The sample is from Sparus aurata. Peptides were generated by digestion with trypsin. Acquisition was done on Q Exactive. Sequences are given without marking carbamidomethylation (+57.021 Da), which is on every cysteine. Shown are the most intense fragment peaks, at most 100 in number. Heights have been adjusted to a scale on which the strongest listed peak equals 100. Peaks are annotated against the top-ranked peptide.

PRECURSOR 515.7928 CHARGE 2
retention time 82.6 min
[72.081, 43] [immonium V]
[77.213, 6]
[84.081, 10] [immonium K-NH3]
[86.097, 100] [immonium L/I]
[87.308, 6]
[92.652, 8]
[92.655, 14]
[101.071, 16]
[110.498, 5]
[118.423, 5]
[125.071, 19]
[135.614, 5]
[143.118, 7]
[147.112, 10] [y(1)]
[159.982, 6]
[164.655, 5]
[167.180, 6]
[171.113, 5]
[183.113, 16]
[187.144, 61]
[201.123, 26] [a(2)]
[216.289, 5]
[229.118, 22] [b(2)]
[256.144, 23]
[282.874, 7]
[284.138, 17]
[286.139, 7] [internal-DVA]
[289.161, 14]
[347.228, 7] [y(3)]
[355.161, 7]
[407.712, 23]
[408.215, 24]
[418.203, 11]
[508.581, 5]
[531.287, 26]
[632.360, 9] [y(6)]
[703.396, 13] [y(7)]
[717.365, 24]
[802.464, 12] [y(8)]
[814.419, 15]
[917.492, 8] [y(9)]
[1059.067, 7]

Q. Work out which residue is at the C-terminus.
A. Lysine (K)

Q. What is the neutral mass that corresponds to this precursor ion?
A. Evaluating 2 × (m/z − 1.00728) gives 1029.571 Da.

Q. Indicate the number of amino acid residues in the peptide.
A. 10 residues long.

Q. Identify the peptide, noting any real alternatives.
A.
1) LDVADLGSIK, 0.99
Looks chimeric with: TIPWLENR (2+), giving 289.161 y(2) | 418.203 y(3) | 531.287 y(4) | 717.365 y(5) | 814.419 y(6)